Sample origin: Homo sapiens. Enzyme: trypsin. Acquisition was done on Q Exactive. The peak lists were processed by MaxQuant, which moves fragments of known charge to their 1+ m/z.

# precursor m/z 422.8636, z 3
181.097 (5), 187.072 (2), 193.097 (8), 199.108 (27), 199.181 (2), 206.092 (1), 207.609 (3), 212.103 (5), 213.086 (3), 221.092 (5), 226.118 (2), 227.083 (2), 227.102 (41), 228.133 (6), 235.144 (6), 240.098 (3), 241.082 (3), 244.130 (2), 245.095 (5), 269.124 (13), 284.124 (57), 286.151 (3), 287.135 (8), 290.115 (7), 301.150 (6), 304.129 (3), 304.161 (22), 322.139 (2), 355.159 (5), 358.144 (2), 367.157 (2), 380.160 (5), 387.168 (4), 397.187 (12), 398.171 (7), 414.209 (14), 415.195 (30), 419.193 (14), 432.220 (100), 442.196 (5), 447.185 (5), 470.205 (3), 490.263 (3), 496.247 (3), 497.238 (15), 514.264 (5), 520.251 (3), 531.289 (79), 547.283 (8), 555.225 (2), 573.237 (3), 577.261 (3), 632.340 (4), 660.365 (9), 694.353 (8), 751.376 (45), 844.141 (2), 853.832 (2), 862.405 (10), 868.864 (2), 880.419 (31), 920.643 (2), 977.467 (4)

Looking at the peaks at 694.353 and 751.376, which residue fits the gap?
Difference 57.023, in line with glycine (G) (residue mass 57.021).

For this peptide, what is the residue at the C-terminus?
Arginine (R).

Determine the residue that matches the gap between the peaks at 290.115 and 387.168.
A residue mass of 97.053, that of proline (P), matches the observed gap of 97.053.

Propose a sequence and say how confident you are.
1) SAMPEGYVQER 99%

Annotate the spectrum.
EG internal = 187.072, GY-28 internal = 193.097, PE-28 internal = 199.108, y3-18^2+ = 207.609, GY internal = 221.092, PE internal = 227.102, VQ internal = 228.133, PEG internal = 284.124, y2-18 = 286.151, y2-17 = 287.135, b3 = 290.115, y2 = 304.161, MPE internal = 358.144, b4 = 387.168, y3-18 = 414.209, y3-17 = 415.195, y3 = 432.220, PEGY internal = 447.185, y4-17 = 514.264, y4 = 531.289, b6-18 = 555.225, b6 = 573.237, y5 = 694.353, y6 = 751.376, y7-18 = 862.405, y7 = 880.419, y8 = 977.467

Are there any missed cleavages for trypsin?
No missed sites.

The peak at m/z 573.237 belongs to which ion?
The peak at m/z 573.237 is b6: the first 6 residues (SAMPEG), charge 1+.